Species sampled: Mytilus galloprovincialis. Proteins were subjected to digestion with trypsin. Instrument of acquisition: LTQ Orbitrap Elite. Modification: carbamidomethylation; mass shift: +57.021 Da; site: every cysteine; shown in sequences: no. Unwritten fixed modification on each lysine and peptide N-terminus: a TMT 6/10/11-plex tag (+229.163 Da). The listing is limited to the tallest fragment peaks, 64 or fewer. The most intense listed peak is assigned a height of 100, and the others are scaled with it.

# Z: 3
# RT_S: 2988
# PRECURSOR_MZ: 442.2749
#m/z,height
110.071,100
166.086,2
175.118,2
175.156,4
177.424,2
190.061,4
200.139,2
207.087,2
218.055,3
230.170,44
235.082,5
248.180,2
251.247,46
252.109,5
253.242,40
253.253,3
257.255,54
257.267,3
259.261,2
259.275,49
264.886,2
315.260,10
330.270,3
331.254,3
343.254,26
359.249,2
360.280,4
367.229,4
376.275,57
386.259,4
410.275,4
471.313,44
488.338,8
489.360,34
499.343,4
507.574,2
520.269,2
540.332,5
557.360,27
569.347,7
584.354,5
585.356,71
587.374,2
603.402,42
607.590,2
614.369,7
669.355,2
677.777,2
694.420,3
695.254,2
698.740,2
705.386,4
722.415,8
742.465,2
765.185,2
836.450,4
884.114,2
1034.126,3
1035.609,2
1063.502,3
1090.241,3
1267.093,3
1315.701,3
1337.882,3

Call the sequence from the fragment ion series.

The precursor ion at m/z 442.2749 carries charge 3+, so its neutral mass is 1323.803 Da.

Start at 19.018 (water plus a proton) and follow the y series from the C-terminus:
y1 376.275: +357.257 = K(+229.16)
y2 489.360: +113.085 = L/I
y3 603.402: +114.042 = N
Subtract the last y ion from the whole peptide (MH+): 721.41 = unidentified residues

The b series is read from the N-terminus and starts from a proton (1.007):
b1 343.254: +342.247 = L/I with the terminal +229.16
b2 471.313: +128.059 = Q
b3 585.356: +114.043 = N
b4 722.415: +137.059 = H
b5 836.450: +114.035 = N
Gap between the last b ion and the whole peptide (MH+, less water): 470.35 = possibly K(+229.16) + L/I

Assigned peptide LQNHNIK, theoretical mass 1323.803 Da. Telling L from I takes more than these masses.

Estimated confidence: 0.99
Ions assigned: y1 +K at 376.275, y2 +I at 489.360, y3 +N at 603.402, b1 +L at 343.254, b2 +Q at 471.313, b3 +N at 585.356, b4 +H at 722.415, b5 +N at 836.450, y1-NH3 at 359.249, b4-NH3 at 705.386, a1 at 315.260, a3 at 557.360, a4 at 694.420, NH internal at 252.109, H immonium at 110.071, cleaved tag at 230.170